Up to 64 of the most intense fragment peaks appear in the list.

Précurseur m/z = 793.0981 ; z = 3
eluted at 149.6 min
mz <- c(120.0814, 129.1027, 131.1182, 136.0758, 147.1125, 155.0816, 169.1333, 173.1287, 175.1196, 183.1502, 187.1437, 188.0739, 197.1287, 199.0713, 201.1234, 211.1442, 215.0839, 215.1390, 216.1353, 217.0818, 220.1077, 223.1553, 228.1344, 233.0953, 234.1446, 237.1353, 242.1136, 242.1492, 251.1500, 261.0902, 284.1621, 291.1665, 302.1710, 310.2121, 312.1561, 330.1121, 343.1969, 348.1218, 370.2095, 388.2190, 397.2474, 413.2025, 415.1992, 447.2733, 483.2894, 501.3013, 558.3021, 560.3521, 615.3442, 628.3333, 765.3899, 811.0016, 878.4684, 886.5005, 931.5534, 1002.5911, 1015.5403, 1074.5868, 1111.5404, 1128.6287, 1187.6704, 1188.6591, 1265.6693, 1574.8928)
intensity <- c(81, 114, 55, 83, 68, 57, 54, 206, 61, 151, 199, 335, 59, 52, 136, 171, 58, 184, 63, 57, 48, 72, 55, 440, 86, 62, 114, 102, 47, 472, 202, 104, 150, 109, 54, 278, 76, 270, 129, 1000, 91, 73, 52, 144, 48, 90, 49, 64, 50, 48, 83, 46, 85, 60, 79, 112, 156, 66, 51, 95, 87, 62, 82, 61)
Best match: MESLTLQPIVHIEGTINLPGSK - very high
PTMs: none | Elemental formula: C105H177N27O33S | Precursor mass error: +0.1 ppm | Share of listed intensity explained: 77% | Bonds covered: 13 of 21 | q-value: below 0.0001 | Protein's organism: Proteus mirabilis | Observed mass: 2376.272 Da
Assignments: 129.1027 is y1-H2O | 147.1125 is y1 | 155.0816 is internal PG | 173.1287 is internal SL-CO | 183.1502 is internal PI-CO | 187.1437 is internal LT-CO | 197.1287 is internal LT-H2O | 199.0713 is internal ES-H2O | 201.1234 is internal SL | 211.1442 is internal PI | 215.1390 is internal LT | 216.1353 is y2-H2O | 217.0818 is internal ES | 223.1553 is internal HI-CO | 228.1344 is internal IN | 233.0953 is a2 | 234.1446 is y2 | 237.1353 is internal VH | 242.1136 is internal PGS | 242.1492 is y5-H2O^2 | 251.1500 is internal HI | 261.0902 is b2 | 284.1621 is internal SLT-H2O | 291.1665 is y3 | 302.1710 is internal SLT | 310.2121 is internal PIV | 330.1121 is b3-H2O | 343.1969 is internal TLQ | 348.1218 is b3 | 370.2095 is y4-H2O | 388.2190 is y4 | 447.2733 is internal PIVH | 483.2894 is y5-H2O | 501.3013 is y5 | 560.3521 is internal PIVHI | 615.3442 is y6 | 886.5005 is y9 | 1015.5403 is y10 | 1128.6287 is y11 | 1265.6693 is y12 | 1574.8928 is y15

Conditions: Organisms in this study: Candida albicans and Proteus mirabilis HI4320. The protein sample was treated with trypsin for digestion. Instrument used: Q Exactive HF.